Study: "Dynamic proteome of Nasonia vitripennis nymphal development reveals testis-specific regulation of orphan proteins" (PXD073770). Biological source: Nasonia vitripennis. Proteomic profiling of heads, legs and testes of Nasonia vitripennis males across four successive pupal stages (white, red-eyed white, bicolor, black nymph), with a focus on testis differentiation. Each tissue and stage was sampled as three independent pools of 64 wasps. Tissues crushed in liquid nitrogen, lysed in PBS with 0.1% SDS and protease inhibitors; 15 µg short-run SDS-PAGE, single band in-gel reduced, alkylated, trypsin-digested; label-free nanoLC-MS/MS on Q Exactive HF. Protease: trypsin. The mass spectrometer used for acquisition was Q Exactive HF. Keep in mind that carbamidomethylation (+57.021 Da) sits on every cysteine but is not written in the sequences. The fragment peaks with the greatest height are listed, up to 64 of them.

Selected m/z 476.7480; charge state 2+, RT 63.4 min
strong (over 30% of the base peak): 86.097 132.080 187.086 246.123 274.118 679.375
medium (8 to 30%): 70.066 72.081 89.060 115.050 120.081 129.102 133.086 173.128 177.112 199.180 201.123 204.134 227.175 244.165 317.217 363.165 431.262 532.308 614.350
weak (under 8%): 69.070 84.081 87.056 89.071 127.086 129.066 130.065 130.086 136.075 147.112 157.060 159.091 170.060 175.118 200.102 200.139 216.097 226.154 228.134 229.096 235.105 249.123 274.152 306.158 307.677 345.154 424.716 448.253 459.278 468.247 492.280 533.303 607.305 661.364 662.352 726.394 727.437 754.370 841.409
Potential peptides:
1. SWFTNLGK: very high, 99%
PTMs: none; Theoretical neutral mass: 951.4814 Da; Mass error: +0.0 ppm; Explained intensity: 58%; Organism: Nasonia vitripennis; Neutral mass: 951.481 Da
Peak labels: 147.112 is y1, 204.134 is y2, 317.217 is y3, 431.262 is y4, 532.308 is y5, 679.375 is y6, 274.118 is b2, 129.102 is y1-H2O, 130.086 is y1-NH3, 661.364 is y6-H2O, 662.352 is y6-NH3, 424.716 is y7-NH3++, 246.123 is a2, 200.139 is internal NL-CO, 216.097 is internal TN, 228.134 is internal NL, 249.123 is internal FT, 345.154 is internal FTN-H2O, 363.165 is internal FTN, 84.081 is imm(K-NH3), 86.097 is imm(L/I), 87.056 is imm(N), 120.081 is imm(F), 159.091 is imm(W)